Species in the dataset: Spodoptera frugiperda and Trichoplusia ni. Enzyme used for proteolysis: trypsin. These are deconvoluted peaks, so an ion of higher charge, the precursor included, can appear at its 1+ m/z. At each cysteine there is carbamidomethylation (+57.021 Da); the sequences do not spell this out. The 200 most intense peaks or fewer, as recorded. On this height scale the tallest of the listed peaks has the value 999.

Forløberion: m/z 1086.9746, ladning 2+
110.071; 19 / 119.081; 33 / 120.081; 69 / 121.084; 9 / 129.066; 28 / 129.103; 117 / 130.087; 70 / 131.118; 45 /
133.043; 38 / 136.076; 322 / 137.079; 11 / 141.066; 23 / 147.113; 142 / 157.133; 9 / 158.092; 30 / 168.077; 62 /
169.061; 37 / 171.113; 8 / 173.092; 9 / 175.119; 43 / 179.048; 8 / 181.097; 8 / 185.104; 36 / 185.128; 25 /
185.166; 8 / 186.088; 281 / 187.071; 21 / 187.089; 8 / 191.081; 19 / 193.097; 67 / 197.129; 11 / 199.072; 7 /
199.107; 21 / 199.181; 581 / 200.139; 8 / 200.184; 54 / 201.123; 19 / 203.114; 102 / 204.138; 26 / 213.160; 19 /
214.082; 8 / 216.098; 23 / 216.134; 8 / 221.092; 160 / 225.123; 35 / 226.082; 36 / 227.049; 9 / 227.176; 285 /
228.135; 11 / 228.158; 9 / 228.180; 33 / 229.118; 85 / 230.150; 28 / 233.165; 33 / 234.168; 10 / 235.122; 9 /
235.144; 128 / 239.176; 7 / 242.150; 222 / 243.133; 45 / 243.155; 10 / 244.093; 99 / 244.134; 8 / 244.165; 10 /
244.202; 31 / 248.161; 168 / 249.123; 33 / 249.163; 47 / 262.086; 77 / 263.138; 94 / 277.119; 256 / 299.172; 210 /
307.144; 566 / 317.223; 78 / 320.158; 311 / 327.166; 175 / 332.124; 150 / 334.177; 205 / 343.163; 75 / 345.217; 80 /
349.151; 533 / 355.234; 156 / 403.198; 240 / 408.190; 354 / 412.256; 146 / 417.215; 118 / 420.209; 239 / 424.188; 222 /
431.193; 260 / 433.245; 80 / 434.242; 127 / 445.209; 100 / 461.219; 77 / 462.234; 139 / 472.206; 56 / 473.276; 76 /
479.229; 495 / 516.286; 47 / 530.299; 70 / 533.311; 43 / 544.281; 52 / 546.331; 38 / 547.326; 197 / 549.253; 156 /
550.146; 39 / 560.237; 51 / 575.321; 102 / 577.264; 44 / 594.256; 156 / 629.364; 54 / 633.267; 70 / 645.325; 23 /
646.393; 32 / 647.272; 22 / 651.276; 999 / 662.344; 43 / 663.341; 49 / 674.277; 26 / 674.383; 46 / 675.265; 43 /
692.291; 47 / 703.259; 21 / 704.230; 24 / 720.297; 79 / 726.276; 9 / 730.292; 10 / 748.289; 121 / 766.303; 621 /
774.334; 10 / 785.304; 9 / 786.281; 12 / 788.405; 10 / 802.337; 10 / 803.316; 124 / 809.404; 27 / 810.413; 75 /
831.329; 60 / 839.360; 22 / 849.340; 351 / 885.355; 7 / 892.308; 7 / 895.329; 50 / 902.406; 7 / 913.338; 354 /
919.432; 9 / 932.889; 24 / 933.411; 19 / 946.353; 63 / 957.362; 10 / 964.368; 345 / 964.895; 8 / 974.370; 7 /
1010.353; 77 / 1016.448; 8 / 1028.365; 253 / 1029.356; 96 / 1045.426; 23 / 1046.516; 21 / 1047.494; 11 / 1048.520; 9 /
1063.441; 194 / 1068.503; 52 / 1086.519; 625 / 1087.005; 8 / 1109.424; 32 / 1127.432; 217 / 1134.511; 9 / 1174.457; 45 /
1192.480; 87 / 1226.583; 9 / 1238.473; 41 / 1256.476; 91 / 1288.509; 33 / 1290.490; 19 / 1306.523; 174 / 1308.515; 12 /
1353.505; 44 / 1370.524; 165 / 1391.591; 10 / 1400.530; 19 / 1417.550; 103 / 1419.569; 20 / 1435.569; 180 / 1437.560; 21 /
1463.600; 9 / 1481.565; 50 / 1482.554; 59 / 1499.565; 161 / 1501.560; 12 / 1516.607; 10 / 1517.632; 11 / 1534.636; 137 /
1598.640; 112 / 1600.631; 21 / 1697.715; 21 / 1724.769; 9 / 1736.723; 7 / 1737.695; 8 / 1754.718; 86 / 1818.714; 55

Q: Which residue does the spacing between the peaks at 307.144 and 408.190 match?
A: The gap equals 101.046 and corresponds to threonine (T), which has a residue mass of 101.048.

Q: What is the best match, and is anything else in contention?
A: LLQGYVENEVDM[Oxidation]N[Deamidated]GDATCK
Certainty: 99%

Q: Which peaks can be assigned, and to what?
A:
y1-H2O	129.103
y1-NH3	130.087
immonium C(cam)	133.043
immonium Y	136.076
immonium Y 13C	137.079
y1	147.113
internal QG-CO	158.092
internal AT	173.092
internal QG	186.088
internal DA	187.071
internal QG 13C	187.089
internal GY-CO	193.097
a2	199.181
a2 13C	200.184
internal VE-CO	201.123
internal EN-CO	216.098
internal GY	221.092
internal EN-H2O	226.082
b2	227.176
b2 13C	228.180
internal VE	229.118
internal YV-CO	235.144
internal LQ	242.150
internal LQ 13C	243.155
internal EN	244.093
internal TC	262.086
internal YV	263.138
internal LQG	299.172
y2	307.144
internal GYV	320.158
internal VEN	343.163
internal QGY	349.151
b3	355.234
y3	408.190
b4	412.256
y4-H2O	461.219
internal LQGY	462.234
internal VENE	472.206
y4	479.229
a5	547.326
b5	575.321
y5	594.256
y6-H2O	633.267
a6	646.393
y6	651.276
b6	674.383
y7-H2O	748.289
y7	766.303
y8-CH4SO	849.340
y8-H2O	895.329
y8	913.338
y9-CH4SO	964.368
y17-H2O++	964.895
y9-H2O	1010.353
y9	1028.365
b9	1046.516
y10-CH4SO	1063.441
y10-H2O	1109.424
y10	1127.432
y11-CH4SO	1192.480
y11-H2O	1238.473
y11	1256.476
y12-CH4SO	1306.523
y12-NH3	1353.505
y12	1370.524
y13-CH4SO	1435.569
y13-H2O	1481.565
y13	1499.565
y14-CH4SO	1534.636
y14	1598.640
y16-CH4SO	1754.718
y16	1818.714

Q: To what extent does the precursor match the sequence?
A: With a calculated m/z of 1086.9748, the error comes to -0.2 ppm.